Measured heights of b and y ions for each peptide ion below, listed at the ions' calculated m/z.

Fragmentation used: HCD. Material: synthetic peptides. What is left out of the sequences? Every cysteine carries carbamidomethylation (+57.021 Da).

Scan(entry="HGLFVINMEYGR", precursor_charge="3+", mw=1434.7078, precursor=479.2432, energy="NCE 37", ms2={175.119: (81, "y1+"), 195.088: (53, "b2+"), 232.140: (28, "y2+"), 308.172: (79, "b3+"), 395.204: (86, "y3+"), 455.240: (93, "b4+"), 524.246: (56, "y4+"), 554.309: (100, "b5+"), 655.287: (30, "y5+"), 769.330: (52, "y6+")})

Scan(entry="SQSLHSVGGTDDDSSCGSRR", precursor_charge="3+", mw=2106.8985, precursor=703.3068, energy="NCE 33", ms2={175.119: (9, "y1+"), 216.098: (25, "b2+"), 303.130: (16, "b3+"), 405.188: (36, "y7++"), 462.701: (25, "y8++"), 520.215: (19, "y9++"), 553.273: (13, "b5+"), 577.728: (2, "y10++"), 640.305: (7, "b6+"), 656.763: (5, "y12++"), 685.273: (39, "y13++"), 734.808: (35, "y14++"), 739.373: (3, "b7+"), 778.324: (100, "y15++"), 809.368: (6, "y7+"), 846.853: (60, "y16++"), 903.395: (14, "y17++"), 924.395: (2, "y8+"), 946.911: (43, "y18++"), 1069.491: (2, "b11+"), 1184.518: (2, "b12+")})

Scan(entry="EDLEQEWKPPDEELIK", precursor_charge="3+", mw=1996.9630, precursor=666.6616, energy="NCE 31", ms2={147.113: (7, "y1+"), 245.077: (14, "b2+"), 260.197: (5, "y2+"), 358.161: (1, "b3+"), 422.227: (5, "y7++"), 470.753: (30, "y8++"), 487.203: (1, "b4+"), 502.324: (2, "y4+"), 534.800: (15, "y9++"), 627.840: (4, "y10++"), 631.366: (6, "y5+"), 692.361: (5, "y11++"), 744.305: (2, "b6+"), 746.393: (5, "y6+"), 756.391: (16, "y12++"), 820.912: (13, "y13++"), 843.446: (18, "y7+"), 877.454: (11, "y14++"), 934.967: (2, "y15++"), 940.499: (100, "y8+"), 1068.594: (6, "y9+"), 1254.673: (2, "y10+")})

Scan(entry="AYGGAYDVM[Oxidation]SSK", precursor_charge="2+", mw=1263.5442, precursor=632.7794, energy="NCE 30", ms2={147.113: (3, "y1+"), 234.145: (3, "y2+"), 235.108: (29, "b2+"), 292.129: (9, "b3+"), 321.177: (6, "y3+"), 349.151: (10, "b4+"), 420.188: (4, "b5+"), 423.189: (4, "y7++"), 468.212: (15, "y4+"), 515.729: (1, "y10++"), 567.281: (18, "y5+"), 597.261: (4, "y11++"), 682.308: (28, "y6+"), 845.371: (39, "y7+"), 916.408: (13, "y8+"), 973.430: (21, "y9+"), 1030.451: (100, "y10+")})

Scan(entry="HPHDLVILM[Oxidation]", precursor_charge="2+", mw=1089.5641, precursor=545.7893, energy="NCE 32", ms2={166.053: (100, "y1+"), 235.119: (12, "b2+"), 279.137: (47, "y2+"), 300.648: (3, "b5++"), 350.182: (6, "b6++"), 392.221: (3, "y3+"), 406.724: (3, "b7++"), 487.205: (2, "b4+"), 600.289: (7, "b5+"), 699.357: (33, "b6+"), 812.441: (22, "b7+"), 925.525: (11, "b8+")})

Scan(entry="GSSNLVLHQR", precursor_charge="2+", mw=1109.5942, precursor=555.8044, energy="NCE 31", ms2={145.061: (6, "b2+"), 175.119: (11, "y1+"), 303.178: (22, "y2+"), 326.698: (3, "y5++"), 346.136: (9, "b4+"), 383.240: (6, "y6++"), 440.236: (53, "y3+"), 459.220: (15, "b5+"), 483.778: (20, "y8++"), 527.294: (7, "y9++"), 553.320: (100, "y4+"), 558.288: (7, "b6+"), 652.389: (91, "y5+"), 671.372: (3, "b7+"), 765.473: (29, "y6+"), 808.431: (5, "b8+"), 879.516: (14, "y7+"), 936.490: (3, "b9+"), 966.548: (6, "y8+")})

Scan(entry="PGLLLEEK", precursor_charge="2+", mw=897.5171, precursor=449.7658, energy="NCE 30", ms2={147.113: (19, "y1+"), 155.081: (54, "b2+"), 268.166: (42, "b3+"), 276.155: (32, "y2+"), 381.250: (20, "b4+"), 405.198: (16, "y3+"), 494.334: (9, "b5+"), 518.282: (34, "y4+"), 623.376: (7, "b6+"), 631.366: (37, "y5+"), 744.450: (27, "y6+"), 752.419: (3, "b7+"), 801.472: (100, "y7+")})

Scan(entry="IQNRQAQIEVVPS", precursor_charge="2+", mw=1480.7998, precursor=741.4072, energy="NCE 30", ms2={203.103: (100, "y2+"), 242.150: (5, "b2+"), 302.171: (7, "y3+"), 356.193: (2, "b3+"), 420.228: (16, "b7++"), 476.770: (16, "b8++"), 512.294: (2, "b4+"), 541.291: (55, "b9++"), 590.825: (12, "b10++"), 640.353: (2, "b5+"), 711.390: (5, "b6+"), 839.448: (12, "b7+"), 952.532: (5, "b8+"), 1081.575: (18, "b9+"), 1180.643: (18, "b10+"), 1279.712: (47, "b11+")})

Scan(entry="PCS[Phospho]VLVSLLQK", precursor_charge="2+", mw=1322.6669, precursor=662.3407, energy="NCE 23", ms2={147.113: (19, "y1+"), 258.091: (25, "b2+"), 275.171: (24, "y2+"), 388.255: (22, "y3+"), 425.089: (21, "b3+"), 501.340: (18, "y4+"), 524.157: (12, "b4+"), 588.372: (100, "y5+"), 637.242: (32, "b5+"), 687.440: (48, "y6+"), 736.310: (44, "b6+"), 800.524: (60, "y7+"), 823.342: (6, "b7+"), 899.592: (20, "y8+"), 936.426: (6, "b8+"), 1049.510: (10, "b9+"), 1066.591: (15, "y9+"), 1177.569: (8, "b10+")})